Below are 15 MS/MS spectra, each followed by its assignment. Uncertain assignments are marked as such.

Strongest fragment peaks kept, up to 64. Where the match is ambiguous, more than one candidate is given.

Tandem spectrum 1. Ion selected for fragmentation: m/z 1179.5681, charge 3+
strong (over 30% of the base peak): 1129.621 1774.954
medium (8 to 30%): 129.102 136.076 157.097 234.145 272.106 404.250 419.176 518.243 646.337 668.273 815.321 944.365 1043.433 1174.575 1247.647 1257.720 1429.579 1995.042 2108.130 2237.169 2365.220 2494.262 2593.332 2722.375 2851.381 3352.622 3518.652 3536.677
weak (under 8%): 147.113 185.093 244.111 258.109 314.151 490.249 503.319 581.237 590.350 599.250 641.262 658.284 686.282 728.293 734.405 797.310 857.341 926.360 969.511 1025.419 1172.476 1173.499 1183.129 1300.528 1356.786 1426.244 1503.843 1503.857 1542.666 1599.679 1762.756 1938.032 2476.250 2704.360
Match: none found

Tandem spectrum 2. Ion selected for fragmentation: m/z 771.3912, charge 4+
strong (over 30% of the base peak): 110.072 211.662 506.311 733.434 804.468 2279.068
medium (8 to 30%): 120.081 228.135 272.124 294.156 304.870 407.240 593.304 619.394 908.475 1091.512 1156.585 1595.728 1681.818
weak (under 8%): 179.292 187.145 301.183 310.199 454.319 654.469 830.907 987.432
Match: HGVIVINAPN(+0.98)GNTISTAEHTFAMISSLMR
Assignment confidence: less likely
Other possibilities: HGVIVINAPNGN(+0.98)TISTAEHTFAMISSLMR, less likely
Localization is not certain.
Fragment ions under the best match: [(110.072, "immonium H"), (120.081, "immonium F"), (228.135, "int. IN"), (294.156, "b3"), (310.199, "b6 2+"), (407.240, "b4"), (506.311, "b5"), (593.304, "y5"), (619.394, "b6"), (733.434, "b7"), (804.468, "b8"), (908.475, "y8"), (1091.512, "y20 2+"), (1156.585, "y10"), (1681.818, "y15"), (2279.068, "y21")]

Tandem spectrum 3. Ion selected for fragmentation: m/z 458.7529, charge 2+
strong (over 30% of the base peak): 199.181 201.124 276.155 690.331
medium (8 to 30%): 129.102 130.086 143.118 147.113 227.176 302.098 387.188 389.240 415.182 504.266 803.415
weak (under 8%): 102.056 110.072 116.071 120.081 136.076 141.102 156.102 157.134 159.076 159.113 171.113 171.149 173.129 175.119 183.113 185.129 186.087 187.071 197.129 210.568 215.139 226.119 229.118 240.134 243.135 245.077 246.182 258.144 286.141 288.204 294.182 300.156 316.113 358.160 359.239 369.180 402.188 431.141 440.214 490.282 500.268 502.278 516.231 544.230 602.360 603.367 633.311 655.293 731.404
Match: no peptide assigned

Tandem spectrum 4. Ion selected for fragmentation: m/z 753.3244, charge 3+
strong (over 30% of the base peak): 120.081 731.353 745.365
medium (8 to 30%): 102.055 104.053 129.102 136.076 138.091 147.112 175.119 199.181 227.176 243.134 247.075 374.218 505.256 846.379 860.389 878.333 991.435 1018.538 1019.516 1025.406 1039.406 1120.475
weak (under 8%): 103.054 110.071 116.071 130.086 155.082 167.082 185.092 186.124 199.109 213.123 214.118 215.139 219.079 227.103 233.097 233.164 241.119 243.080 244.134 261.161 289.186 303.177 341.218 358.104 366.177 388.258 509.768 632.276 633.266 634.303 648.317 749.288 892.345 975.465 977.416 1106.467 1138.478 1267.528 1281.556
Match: not identified

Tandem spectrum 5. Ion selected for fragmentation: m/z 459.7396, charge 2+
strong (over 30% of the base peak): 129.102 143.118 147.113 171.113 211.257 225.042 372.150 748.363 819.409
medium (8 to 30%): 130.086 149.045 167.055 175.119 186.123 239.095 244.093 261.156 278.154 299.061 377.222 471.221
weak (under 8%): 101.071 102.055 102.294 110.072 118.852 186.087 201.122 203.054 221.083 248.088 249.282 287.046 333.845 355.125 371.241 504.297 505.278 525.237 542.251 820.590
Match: VAN(+0.98)QQVMK
Assignment confidence: more likely than not
Other possibilities: VANQ(+0.98)QVMK, less likely
Localization is not certain.
Protein match: Large ribosomal subunit protein bL20 (rplT, P55873)
Fragment ions under the best match: [(101.071, "immonium Q"), (129.102, "y1-H2O"), (130.086, "y1-NH3"), (143.118, "a2"), (147.113, "y1"), (171.113, "b2"), (244.093, "int. N(+0.98)Q"), (278.154, "y2"), (372.150, "int. N(+0.98)QQ"), (377.222, "y3"), (471.221, "int. N(+0.98)QQV"), (505.278, "y4"), (525.237, "b5-NH3"), (542.251, "b5"), (748.363, "y6"), (819.409, "y7")]

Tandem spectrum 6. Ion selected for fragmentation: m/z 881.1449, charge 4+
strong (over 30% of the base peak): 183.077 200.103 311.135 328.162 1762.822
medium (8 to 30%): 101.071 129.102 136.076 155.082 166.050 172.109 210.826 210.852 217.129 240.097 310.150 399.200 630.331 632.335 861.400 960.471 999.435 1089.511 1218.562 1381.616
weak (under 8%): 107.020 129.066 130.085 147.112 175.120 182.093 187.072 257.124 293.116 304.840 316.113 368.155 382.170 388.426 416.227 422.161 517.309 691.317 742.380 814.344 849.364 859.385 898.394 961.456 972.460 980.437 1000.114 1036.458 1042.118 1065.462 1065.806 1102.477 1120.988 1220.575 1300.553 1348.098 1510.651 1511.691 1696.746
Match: AQQAQGGAN(+0.98)AEGKADDNVVDAEYEEVNDDQNKK
Assignment confidence: about even
Other possibilities: AQQAQ(+0.98)GGANAEGKADDNVVDAEYEEVNDDQNKK, less likely; AQQAQGGANAEGKADDN(+0.98)VVDAEYEEVNDDQNKK, less likely; AQQAQGGANAEGKADDNVVDAEYEEVNDDQNKK selected as M+1, less likely
Protein match: Chaperone protein DnaK (dnaK, P17820)
Fragment ions under the best match: [(101.071, "immonium Q"), (129.066, "int. GA"), (129.102, "y1-H2O"), (130.085, "y1-NH3"), (136.076, "immonium Y"), (147.112, "y1"), (172.109, "a2"), (182.093, "b2-H2O"), (183.077, "b2-NH3"), (187.072, "int. AN(+0.98)"), (200.103, "b2"), (257.124, "int. QQ"), (310.150, "b3-H2O"), (311.135, "b3-NH3"), (316.113, "int. N(+0.98)AE"), (328.162, "b3"), (382.170, "b4-NH3"), (399.200, "b4"), (517.309, "y4"), (632.335, "y5"), (691.317, "y11 2+"), (814.344, "b17 2+"), (861.400, "y7"), (898.394, "b10"), (960.471, "y8"), (1065.462, "y30 3+"), (1089.511, "y9"), (1218.562, "y10"), (1348.098, "y24 2+"), (1381.616, "y11"), (1510.651, "y12"), (1696.746, "y14")]

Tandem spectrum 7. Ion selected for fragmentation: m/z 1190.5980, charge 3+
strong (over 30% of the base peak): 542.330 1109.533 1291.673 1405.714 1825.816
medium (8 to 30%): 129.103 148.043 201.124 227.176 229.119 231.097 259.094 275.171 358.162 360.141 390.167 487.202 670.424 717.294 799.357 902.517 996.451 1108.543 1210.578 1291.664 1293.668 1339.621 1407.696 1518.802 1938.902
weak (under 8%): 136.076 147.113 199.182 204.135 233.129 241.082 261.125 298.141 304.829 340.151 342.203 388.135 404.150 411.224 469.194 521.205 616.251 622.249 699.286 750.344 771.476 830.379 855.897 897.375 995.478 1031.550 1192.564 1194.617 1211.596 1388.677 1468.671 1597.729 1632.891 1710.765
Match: DLC[+71.0371]LQ[+0.9840]HDVLTEEELDIILNPYEMTKPGIAGK
Assignment confidence: more likely than not
Fragment ions: [(129.103, "y1-H2O"), (136.076, "immonium Y"), (147.113, "y1"), (199.182, "int. II-CO"), (201.124, "a2"), (204.135, "y2"), (227.176, "int. II"), (229.119, "b2"), (231.097, "int. TE"), (233.129, "int. PY-CO"), (241.082, "int. EE-H2O"), (259.094, "int. EE"), (261.125, "int. PY"), (275.171, "y3"), (340.151, "int. ELD-H2O"), (342.203, "int. LDI"), (358.162, "int. ELD"), (360.141, "int. TEE"), (388.135, "int. EEE"), (390.167, "int. PYE"), (487.202, "int. EELD"), (521.205, "int. PYEM"), (542.330, "y6"), (670.424, "y7"), (771.476, "y8"), (799.357, "b13 2+"), (855.897, "b14 2+"), (897.375, "b7"), (902.517, "y9"), (996.451, "b8"), (1031.550, "y10"), (1109.533, "b9"), (1192.564, "b10-H2O"), (1194.617, "y11"), (1210.578, "b10"), (1291.673, "y12"), (1339.621, "b11"), (1388.677, "y13-NH3"), (1405.714, "y13"), (1468.671, "b12"), (1518.802, "y14"), (1825.816, "b15"), (1938.902, "b16")]

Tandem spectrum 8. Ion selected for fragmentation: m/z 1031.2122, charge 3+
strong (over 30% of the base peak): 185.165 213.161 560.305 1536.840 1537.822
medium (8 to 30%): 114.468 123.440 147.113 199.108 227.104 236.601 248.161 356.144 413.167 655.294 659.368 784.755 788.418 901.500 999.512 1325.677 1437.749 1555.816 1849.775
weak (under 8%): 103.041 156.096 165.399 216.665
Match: LVLNVGYSH(+15.99)PVEIVPEEGIEIEVPSQTK
Assignment confidence: less likely
Fragment ions: [(147.113, "y1"), (185.165, "a2"), (199.108, "int. PE-CO"), (213.161, "b2"), (227.104, "int. PE"), (248.161, "y2"), (356.144, "int. PEE"), (413.167, "int. PEEG"), (560.305, "y5"), (655.294, "int. PEEGIE"), (659.368, "y6"), (788.418, "y7"), (901.500, "y8"), (999.512, "b9"), (1437.749, "b13"), (1536.840, "b14")]

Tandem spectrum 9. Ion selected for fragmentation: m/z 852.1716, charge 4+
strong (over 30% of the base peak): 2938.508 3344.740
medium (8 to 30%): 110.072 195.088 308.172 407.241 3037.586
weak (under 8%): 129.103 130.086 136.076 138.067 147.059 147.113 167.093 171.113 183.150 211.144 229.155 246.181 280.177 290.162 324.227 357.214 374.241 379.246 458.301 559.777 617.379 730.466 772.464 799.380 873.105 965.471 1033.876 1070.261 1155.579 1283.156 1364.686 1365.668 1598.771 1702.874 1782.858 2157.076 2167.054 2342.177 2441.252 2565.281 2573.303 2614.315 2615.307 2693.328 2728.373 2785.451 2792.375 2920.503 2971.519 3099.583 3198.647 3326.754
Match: E(+14.02)IEADKHDAIILNFANPDMVGHSGMVEPTIK
Assignment confidence: less likely
Other possibilities: EIE(+14.02)ADKHDAIILNFANPDMVGHSGMVEPTIK, less likely; EIEADKHD(+14.02)AIILNFANPDMVGHSGMVEPTIK, less likely; EIEAD(+14.02)KHDAIILNFANPDMVGHSGMVEPTIK, less likely
Localization is not certain.
Fragment ions under the best match: [(110.072, "immonium H"), (129.103, "y1-H2O"), (130.086, "y1-NH3"), (147.113, "y1"), (229.155, "a2"), (458.301, "y4"), (559.777, "b10-H2O 2+"), (799.380, "y15 2+"), (965.471, "y18 2+"), (1155.579, "y11"), (1782.858, "y17"), (2157.076, "y20")]

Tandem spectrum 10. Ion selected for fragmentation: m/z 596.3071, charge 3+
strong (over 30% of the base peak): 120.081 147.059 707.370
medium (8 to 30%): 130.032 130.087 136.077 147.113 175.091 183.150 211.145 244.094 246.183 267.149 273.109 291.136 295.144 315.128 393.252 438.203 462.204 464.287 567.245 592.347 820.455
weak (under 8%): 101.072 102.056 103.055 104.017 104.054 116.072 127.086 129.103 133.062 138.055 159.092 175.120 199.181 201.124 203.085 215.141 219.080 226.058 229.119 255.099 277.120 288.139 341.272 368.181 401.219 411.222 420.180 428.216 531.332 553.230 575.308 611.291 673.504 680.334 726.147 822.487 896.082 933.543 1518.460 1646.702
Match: FFE[+14.0157]EIC[+71.0371]LLDQAFVK
Assignment confidence: about even
Fragment ions: [(101.072, "immonium Q"), (102.056, "immonium E"), (120.081, "immonium F"), (129.103, "y1-H2O"), (130.087, "y1-NH3"), (147.113, "y1"), (201.124, "int. LD-CO"), (229.119, "int. LD"), (244.094, "int. DQ"), (246.183, "y2"), (255.099, "int. E[+14.0157]E-H2O"), (267.149, "a2"), (273.109, "int. E[+14.0157]E"), (288.139, "int. IC[+71.0371]"), (291.136, "int. FE[+14.0157]"), (295.144, "b2"), (315.128, "int. DQA"), (393.252, "y3"), (420.180, "int. FE[+14.0157]E"), (428.216, "int. LDQA"), (438.203, "b3"), (464.287, "y4"), (567.245, "b4"), (592.347, "y5"), (680.334, "b5"), (707.370, "y6"), (820.455, "y7"), (933.543, "y8")]

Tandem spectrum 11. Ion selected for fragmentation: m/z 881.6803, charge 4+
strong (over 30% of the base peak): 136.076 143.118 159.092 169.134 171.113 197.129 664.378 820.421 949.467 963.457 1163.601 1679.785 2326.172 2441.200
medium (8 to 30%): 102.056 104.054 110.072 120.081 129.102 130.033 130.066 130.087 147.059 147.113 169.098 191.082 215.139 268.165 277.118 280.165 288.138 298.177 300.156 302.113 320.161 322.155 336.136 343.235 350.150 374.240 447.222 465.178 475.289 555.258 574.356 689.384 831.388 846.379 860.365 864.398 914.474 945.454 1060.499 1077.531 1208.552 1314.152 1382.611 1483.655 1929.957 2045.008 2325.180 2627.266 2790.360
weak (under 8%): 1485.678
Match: GLEFMGVYWDPALN(+0.98)NVRGEEAFISYPHSPVK
Assignment confidence: about even
Other possibilities: GLEFMGVYWDPALNN(+0.98)VRGEEAFISYPHSPVK, less likely
Localization is not certain.
Fragment ions under the best match: [(102.056, "immonium E"), (104.054, "immonium M"), (110.072, "immonium H"), (120.081, "immonium F"), (129.102, "y1-H2O"), (130.087, "y1-NH3"), (136.076, "immonium Y"), (143.118, "a2"), (147.113, "y1"), (159.092, "immonium W"), (169.098, "int. PA"), (169.134, "int. PV-CO"), (171.113, "b2"), (197.129, "int. PV"), (277.118, "int. EF"), (288.138, "int. MGV"), (300.156, "b3"), (302.113, "int. WD"), (320.161, "int. GVY"), (322.155, "int. YW-CO"), (336.136, "int. FMG"), (343.235, "y3"), (350.150, "int. YW"), (447.222, "b4"), (465.178, "int. YWD"), (664.378, "y6"), (914.474, "y8"), (1163.601, "y21 2+"), (1314.152, "y23 2+"), (1929.957, "y17"), (2045.008, "y18"), (2326.172, "y21"), (2441.200, "y22"), (2627.266, "y23"), (2790.360, "y24")]

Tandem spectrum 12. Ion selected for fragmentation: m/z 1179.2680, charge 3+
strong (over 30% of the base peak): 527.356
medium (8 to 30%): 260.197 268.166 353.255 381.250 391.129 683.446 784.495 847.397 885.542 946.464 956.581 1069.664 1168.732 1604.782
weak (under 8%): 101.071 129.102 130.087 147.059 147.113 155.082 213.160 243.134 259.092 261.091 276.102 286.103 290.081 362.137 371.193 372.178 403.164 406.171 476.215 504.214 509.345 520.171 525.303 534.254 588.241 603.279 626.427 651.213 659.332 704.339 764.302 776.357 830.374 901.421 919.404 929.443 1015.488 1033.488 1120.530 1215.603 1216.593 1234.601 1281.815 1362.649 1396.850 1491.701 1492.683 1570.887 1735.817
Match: LEQYGGQAVSSIEELMETC[+71.0371]DIVIATTGVPGLIK
Assignment confidence: highly likely
Protein match: NAD-dependent malic enzyme 1 (mleA, P54572)
Fragment ions: [(101.071, "immonium Q"), (129.102, "y1-H2O"), (130.087, "y1-NH3"), (147.113, "y1"), (155.082, "int. PG"), (213.160, "int. IV"), (243.134, "b2"), (259.092, "int. EE"), (260.197, "y2"), (261.091, "int. ME"), (268.166, "int. PGL"), (276.102, "int. TC[+71.0371]"), (290.081, "int. C[+71.0371]D"), (362.137, "int. MET"), (371.193, "b3"), (372.178, "int. IEE"), (381.250, "int. PGLI"), (391.129, "int. TC[+71.0371]D"), (403.164, "int. C[+71.0371]DI"), (406.171, "int. QYGG"), (504.214, "int. TC[+71.0371]DI"), (520.171, "int. ETC[+71.0371]D"), (527.356, "y5"), (534.254, "b4"), (626.427, "y6"), (683.446, "y7"), (776.357, "b7"), (784.495, "y8"), (830.374, "b8-NH3"), (847.397, "b8"), (885.542, "y9"), (929.443, "b9-NH3"), (946.464, "b9"), (956.581, "y10"), (1015.488, "b10-H2O"), (1033.488, "b10"), (1069.664, "y11"), (1120.530, "b11"), (1168.732, "y12"), (1215.603, "b12-H2O"), (1216.593, "b12-NH3"), (1281.815, "y13"), (1362.649, "b13"), (1396.850, "y14"), (1491.701, "b14"), (1570.887, "y15"), (1604.782, "b15"), (1735.817, "b16")]

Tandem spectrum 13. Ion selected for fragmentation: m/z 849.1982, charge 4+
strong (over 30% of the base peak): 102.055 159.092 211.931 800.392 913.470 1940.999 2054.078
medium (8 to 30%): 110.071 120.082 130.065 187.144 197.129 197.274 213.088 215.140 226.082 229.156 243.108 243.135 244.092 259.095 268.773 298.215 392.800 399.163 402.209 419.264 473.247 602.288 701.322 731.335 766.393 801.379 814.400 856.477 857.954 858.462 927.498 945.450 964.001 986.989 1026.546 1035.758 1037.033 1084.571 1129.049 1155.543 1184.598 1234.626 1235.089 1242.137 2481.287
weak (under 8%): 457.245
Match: LEGTFTRLPE(+14.02)RSELAPEINEALIVEFYSR
Assignment confidence: less likely
Other possibilities: LEGTFTRLPERSE(+14.02)LAPEINEALIVEFYSR, less likely; LEGTFTR(+14.02)LPERSELAPEINEALIVEFYSR, less likely; LEGTFTRLPER(+14.02)SELAPEINEALIVEFYSR, less likely
Localization is not certain.
Fragment ions under the best match: [(102.055, "immonium E"), (120.082, "immonium F"), (215.140, "a2"), (243.135, "b2"), (457.245, "y7 2+"), (701.322, "y5"), (766.393, "b20 3+"), (800.392, "y6"), (857.954, "b15 2+"), (858.462, "b15 2+ 13C"), (913.470, "y7"), (1026.546, "y8"), (1084.571, "b19 2+"), (1184.598, "b21 2+"), (1940.999, "b17"), (2054.078, "b18"), (2481.287, "b22")]

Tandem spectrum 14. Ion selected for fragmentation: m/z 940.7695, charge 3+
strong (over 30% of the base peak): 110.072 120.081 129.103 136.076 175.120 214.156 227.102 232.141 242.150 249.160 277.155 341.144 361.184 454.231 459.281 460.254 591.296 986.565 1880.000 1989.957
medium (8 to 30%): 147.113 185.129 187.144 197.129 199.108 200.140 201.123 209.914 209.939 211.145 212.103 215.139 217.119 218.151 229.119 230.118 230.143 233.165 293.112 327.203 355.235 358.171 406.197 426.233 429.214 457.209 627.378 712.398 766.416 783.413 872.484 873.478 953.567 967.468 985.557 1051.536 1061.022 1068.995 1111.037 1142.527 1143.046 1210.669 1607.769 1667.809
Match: LYEMFM(+15.99)GPLDASIAW(+31.99)SESGLDGARR
Assignment confidence: less likely
Fragment ions: [(120.081, "immonium F"), (136.076, "immonium Y"), (175.120, "y1"), (230.143, "y4 2+"), (249.160, "a2"), (277.155, "b2"), (406.197, "b3"), (459.281, "y4"), (1068.995, "y20 2+"), (1142.527, "y21 2+"), (1607.769, "y15"), (1989.957, "y19")]

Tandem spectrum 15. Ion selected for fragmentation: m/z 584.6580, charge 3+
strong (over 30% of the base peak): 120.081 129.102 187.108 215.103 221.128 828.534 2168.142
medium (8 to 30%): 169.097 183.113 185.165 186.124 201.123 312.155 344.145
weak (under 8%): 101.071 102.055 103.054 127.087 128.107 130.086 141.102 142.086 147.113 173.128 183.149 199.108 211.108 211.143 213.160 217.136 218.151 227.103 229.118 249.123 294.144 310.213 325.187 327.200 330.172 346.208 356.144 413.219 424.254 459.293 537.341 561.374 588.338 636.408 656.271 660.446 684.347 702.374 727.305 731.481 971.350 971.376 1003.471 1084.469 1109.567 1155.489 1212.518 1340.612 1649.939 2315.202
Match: VLNPIVIGN(+0.98)ENEIQAK
Assignment confidence: highly likely
Protein match: Phosphate acetyltransferase (pta, P39646)
Fragment ions: [(101.071, "immonium Q"), (102.055, "immonium E"), (129.102, "y1-H2O"), (130.086, "y1-NH3"), (147.113, "y1"), (185.165, "a2"), (201.123, "y2-NH3"), (213.160, "b2"), (218.151, "y2"), (327.200, "b3"), (346.208, "y3"), (424.254, "b4"), (459.293, "y4"), (537.341, "b5"), (588.338, "y5"), (636.408, "b6"), (702.374, "y6"), (731.481, "b7-H2O"), (1003.471, "y9")]

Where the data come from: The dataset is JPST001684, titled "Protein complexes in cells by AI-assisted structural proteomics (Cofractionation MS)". Organism of origin: Bacillus subtilis subsp. subtilis str. 168. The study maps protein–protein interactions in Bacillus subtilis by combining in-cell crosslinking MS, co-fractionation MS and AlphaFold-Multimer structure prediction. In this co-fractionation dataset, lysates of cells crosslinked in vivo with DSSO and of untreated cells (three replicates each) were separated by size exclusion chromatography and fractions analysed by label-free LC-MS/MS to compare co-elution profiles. Enzyme: trypsin. MS instrument: Q Exactive.